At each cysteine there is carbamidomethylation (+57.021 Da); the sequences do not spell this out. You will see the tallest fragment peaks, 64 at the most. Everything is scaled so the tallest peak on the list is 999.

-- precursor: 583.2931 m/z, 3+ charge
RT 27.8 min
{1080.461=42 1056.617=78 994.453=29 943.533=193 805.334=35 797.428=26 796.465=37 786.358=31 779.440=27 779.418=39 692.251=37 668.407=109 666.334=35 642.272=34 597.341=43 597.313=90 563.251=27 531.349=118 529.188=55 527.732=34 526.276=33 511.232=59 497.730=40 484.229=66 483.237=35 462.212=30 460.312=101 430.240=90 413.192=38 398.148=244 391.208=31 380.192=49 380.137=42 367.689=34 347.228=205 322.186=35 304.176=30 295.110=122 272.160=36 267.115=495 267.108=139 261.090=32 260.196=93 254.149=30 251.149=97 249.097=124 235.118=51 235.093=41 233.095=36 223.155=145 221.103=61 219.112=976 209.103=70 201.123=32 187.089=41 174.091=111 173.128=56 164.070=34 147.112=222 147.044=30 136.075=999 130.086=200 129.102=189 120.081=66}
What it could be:
1. YMMEHIFQHAISLK | 0.99
PTMs: none
Chemical formula: C80H122N20O20S2
Calculated monoisotopic mass: 1746.8586 Da
Precursor error: -0.6 ppm
Share of listed intensity explained: 71%
Precursor neutral mass: 1746.857 Da
Order not shown by the fragments: Y1-M2, M3-E4
Explained peaks: 147.112 y1 +K, 260.196 y2 +L, 347.228 y3 +S, 460.312 y4 +I, 531.349 y5 +A, 668.407 y6 +H, 796.465 y7 +Q, 943.533 y8 +F, 1056.617 y9 +I, 597.341 y10^2+ +H, 295.110 b2 +YM, 692.251 b5 +MEH, 805.334 b6 +I, 1080.461 b8 +FQ, 129.102 y1-H2O, 130.086 y1-NH3, 779.440 y7-NH3, 267.115 a2, 173.128 internal IS-CO, 201.123 internal IS, 209.103 internal HA, 223.155 internal HI-CO, 233.095 internal ME-CO, 249.097 internal EH-H2O, 251.149 internal HI, 254.149 internal AIS-H2O, 261.090 internal ME, 267.108 internal EH, 272.160 internal AIS, 322.186 internal HAI, 380.137 internal MEH-H2O, 380.192 internal EHI, 398.148 internal MEH, 413.192 internal FQH, 484.229 internal FQHA, 511.232 internal MEHI, 526.276 internal HIFQ, 529.188 internal MMEH, 120.081 imm. F, 136.075 imm. Y

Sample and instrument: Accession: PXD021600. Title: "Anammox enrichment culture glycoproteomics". The study covers Candidatus Kuenenia stuttgartensis and Candidatus Brocadia sapporoensis. Sample details: material: enrichment culture biomass. Peptides were produced with trypsin as the protease. Fragmentation: HCD; instrument: Q Exactive.